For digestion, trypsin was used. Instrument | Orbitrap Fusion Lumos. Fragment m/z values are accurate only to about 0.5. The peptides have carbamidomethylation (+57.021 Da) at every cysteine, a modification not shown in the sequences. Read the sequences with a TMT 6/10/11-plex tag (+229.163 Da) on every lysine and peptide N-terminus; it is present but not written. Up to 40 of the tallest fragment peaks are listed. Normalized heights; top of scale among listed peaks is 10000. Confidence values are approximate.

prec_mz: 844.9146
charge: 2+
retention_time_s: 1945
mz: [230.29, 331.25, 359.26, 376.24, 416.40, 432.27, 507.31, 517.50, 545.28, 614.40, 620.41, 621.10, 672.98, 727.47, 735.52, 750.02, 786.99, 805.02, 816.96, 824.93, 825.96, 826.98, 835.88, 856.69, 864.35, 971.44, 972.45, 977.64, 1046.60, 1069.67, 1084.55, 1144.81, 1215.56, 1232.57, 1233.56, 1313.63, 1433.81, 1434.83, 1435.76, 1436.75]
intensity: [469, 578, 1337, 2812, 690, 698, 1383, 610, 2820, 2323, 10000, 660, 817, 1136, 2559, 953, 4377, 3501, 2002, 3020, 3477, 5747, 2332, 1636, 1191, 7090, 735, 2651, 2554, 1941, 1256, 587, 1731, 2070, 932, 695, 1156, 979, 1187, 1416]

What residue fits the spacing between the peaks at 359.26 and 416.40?
Gap: 57.14 | Match: glycine (G) | Residue mass: 57.02

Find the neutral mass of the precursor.
From (m/z − 1.00728) × 2 we get 1687.815 Da.

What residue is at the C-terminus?
K, lysine.

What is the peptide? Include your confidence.
EGES[+79.9663]LEDLMK, confident

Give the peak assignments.
620.41 y3, 971.44 b7-98, 545.28 b3, 376.24 y1, 977.64 y6, 735.52 y4, 1046.60 y7-98, 835.88 precursor-18^2, 614.40 b4-98, 1232.57 y9-98, 1069.67 b7, 1215.56 b9-98, 507.31 y2, 359.26 b1, 1084.55 b8-98, 864.35 y5, 727.47 b5-98, 1233.56 y9-98 13C, 972.45 b7-98 13C, 416.40 b2, 517.50 a3, 1144.81 y7, 331.25 a1

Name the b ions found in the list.
b1, b2, b3 and b7.

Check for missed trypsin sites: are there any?
Missed sites: 0.

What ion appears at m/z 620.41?
The peak at m/z 620.41 belongs to y3, i.e. the last 3 residues (LMK), charge 1+.

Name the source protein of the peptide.
Plastin-2 (LCP1, P13796), residues 254 to 263.